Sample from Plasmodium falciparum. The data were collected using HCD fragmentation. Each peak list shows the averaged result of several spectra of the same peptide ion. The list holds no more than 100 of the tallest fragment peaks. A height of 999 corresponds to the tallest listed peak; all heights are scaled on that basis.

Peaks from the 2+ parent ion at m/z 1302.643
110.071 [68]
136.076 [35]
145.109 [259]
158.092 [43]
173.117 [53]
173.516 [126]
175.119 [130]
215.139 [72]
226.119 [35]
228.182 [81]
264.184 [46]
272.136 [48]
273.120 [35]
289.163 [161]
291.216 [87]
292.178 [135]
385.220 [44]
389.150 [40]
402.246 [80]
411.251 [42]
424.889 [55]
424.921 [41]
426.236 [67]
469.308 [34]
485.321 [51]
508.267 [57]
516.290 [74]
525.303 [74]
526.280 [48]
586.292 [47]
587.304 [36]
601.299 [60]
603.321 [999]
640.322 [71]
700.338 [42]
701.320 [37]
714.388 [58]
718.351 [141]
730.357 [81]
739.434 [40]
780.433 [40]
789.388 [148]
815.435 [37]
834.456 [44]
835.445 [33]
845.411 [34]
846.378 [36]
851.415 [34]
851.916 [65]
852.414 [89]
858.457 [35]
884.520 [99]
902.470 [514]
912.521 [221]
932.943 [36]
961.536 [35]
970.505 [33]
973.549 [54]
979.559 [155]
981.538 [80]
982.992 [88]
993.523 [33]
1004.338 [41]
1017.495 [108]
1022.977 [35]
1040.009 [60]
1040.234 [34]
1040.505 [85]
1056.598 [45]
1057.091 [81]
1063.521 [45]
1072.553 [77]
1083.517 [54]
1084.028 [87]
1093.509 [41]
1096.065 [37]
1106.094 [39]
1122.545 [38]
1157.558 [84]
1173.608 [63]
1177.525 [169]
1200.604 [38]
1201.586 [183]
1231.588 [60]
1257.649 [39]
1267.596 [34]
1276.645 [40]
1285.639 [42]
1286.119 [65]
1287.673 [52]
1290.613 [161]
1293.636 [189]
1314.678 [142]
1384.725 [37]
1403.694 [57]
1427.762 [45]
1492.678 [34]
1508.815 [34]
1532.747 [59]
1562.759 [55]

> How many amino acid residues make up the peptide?
Length: 20 residues.

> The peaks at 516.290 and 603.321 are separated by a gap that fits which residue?
The gap amounts to 87.031; the matching residue is serine (S) at residue mass 87.032.

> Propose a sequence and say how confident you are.
1) (+144.10)-FFSNK(+144.10)C(+57.02)EILC(+57.02)DIADSNLGGR 0.99

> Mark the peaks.
175.119 y1, 289.163 y3, 402.246 y4, 516.290 y5, 603.321 y6, 718.351 y7, 789.388 y8, 902.470 y9, 1017.495 y10, 1177.525 y11, 1290.613 y12, 1403.694 y13, 1532.747 y14, 982.992 y16++, 1040.009 y17++, 1083.517 y18++, 292.178 b1, 526.280 b3, 640.322 b4, 912.521 b5, 1072.553 b6, 1201.586 b7, 1314.678 b8, 1427.762 b9, 851.916 b11++, 158.092 y1-NH3, 272.136 y3-NH3, 385.220 y4-NH3, 586.292 y6-NH3, 700.338 y7-H2O, 701.320 y7-NH3, 508.267 b3-H2O, 1093.509 b16-NH3++, 264.184 a1, 411.251 a2, 884.520 a5, 1173.608 a7, 1293.636 parent-H2O++, 389.150 internal LC(+57.02)D, 145.109 tag ion, 587.304 y6-NH3 iso1, 852.414 b11++ iso1, 1040.505 y17++ iso1, 1084.028 y18++ iso1

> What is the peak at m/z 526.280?
The peak at m/z 526.280 is b3: the first 3 residues (FFS), charge 1+.

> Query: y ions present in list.
y1, y3, y4, y5, y6, y7, y8, y9, y10, y11, y12, y13, y14, y16, y17 and y18.

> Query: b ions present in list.
b1, b3, b4, b5, b6, b7, b8, b9 and b11.